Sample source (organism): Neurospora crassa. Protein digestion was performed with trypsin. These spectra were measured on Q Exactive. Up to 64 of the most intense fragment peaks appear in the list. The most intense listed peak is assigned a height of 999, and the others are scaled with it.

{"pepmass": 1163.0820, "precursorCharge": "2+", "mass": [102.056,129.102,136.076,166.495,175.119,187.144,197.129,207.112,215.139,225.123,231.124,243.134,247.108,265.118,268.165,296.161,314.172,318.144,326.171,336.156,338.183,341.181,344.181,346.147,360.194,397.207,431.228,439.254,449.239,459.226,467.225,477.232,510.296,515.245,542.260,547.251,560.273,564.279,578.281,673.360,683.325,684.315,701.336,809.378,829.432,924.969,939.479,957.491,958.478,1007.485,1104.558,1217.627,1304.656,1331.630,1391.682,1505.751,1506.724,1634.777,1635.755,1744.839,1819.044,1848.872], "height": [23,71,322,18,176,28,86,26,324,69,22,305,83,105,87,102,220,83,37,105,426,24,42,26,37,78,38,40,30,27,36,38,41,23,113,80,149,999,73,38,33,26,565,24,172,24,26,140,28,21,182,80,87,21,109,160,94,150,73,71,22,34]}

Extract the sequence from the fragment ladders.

A precursor at m/z 1163.0820 with charge 2+ means a neutral mass of 2324.149 Da.

y ions: C-terminus first, starting mass water plus a proton (19.018):
y1 175.119: +156.101 = R
y2 338.183: +163.064 = Y
y3 467.225: +129.042 = E
y4 564.279: +97.054 = P
y5 701.336: +137.057 = H
y6 829.432: +128.096 = K
y7 957.491: +128.059 = Q
y8 1104.558: +147.067 = F
y9 1217.627: +113.069 = L/I
y ion 1505.751: +288.124 = a gap that may be C(+57.02) + K (this step gives no order)
y ion 1634.777: +129.026 = E
From the final y ion to the full peptide (MH+): 690.38 = residues left unassigned

b series, reading in from the N-terminus, initial value a proton (1.007):
b2 243.134: +242.127 = a gap that may be E + L/I, or K + N (this step gives no order)
b3 314.172: +71.038 = A
b4 477.232: +163.060 = Y
b5 578.281: +101.049 = T

Joining the ladders at b 578.281 and y 1634.777: 113.11 = L/I

So far the sequence reads [242.127 Da]AYTLE[288.124 Da]LFQKHPEYR, with masses in place of the unread parts. L stands for leucine or isoleucine, which have the same mass.

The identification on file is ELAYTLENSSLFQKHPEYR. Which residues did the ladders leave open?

EL accounts for the 242.127 gap (calc. 242.127).
NSS accounts for the 288.124 gap (calc. 288.107).
Whole peptide: calculated 2324.144 Da, measured 2324.149.

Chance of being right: 99%
What each peak is:
  564.279 y4
  701.336 y5
  338.183 y2
  215.139 a2
  136.076 imm. Y
  243.134 b2
  314.172 b3
  1104.558 y8
  175.119 y1
  829.432 y6
  1505.751 y12
  1634.777 y13
  560.273 b5-H2O
  957.491 y7
  265.118 int. YT
  336.156 int. AYT
  296.161 b3-H2O
  318.144 int. AYT-H2O
  247.108 int. YT-H2O
  1217.627 y9
  547.251 y4-NH3
  578.281 b5
  1744.839 b15-NH3
  225.123 b2-H2O
  344.181 int. TLE
  477.232 b4
  673.360 b6-H2O
  326.171 int. TLE-H2O
  467.225 y3
  683.325 y5-H2O
  449.239 a4
  459.226 b4-H2O
  939.479 y7-H2O
  684.315 y5-NH3
  924.969 y15++
  809.378 y13-NH3++
  102.056 a1